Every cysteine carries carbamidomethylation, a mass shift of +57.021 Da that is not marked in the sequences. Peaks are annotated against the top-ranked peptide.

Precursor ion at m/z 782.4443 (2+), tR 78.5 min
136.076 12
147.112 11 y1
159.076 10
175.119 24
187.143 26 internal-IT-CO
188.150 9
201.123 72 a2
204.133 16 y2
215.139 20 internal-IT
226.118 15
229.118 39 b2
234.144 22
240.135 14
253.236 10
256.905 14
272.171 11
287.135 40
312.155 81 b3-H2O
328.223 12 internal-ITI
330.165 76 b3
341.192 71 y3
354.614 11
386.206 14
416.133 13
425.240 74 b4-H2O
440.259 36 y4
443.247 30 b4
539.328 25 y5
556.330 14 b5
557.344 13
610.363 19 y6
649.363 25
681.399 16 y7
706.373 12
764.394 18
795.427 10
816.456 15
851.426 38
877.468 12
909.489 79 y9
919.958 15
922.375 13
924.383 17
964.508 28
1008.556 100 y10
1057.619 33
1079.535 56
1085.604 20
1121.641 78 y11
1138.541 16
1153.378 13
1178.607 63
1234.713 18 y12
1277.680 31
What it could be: {"DITILVNNAAVVHGK": "almost certain, 99%"}
Formula: C69H118N20O21
Error: -2.6 ppm
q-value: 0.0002
Protein match: Short-chain dehydrogenase/reductase 3 (DHRS3, O75911)
Organism: Homo sapiens
Cleavage: one end was not made by the enzyme
Residues the ladder does not order: D1-I2

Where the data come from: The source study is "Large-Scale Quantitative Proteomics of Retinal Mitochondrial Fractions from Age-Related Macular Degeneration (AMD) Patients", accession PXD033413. The sample was obtained from Homo sapiens. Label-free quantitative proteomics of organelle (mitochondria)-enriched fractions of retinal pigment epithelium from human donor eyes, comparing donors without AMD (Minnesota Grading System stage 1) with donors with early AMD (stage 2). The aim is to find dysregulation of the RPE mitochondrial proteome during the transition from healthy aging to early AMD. Recorded for this sample: material: retinal pigment epithelium, organelle-enriched fraction; clinical group: early AMD (Minnesota Grading System stage 2). Peptides were generated by digestion with trypsin. Note that the instrument was Orbitrap Fusion Lumos.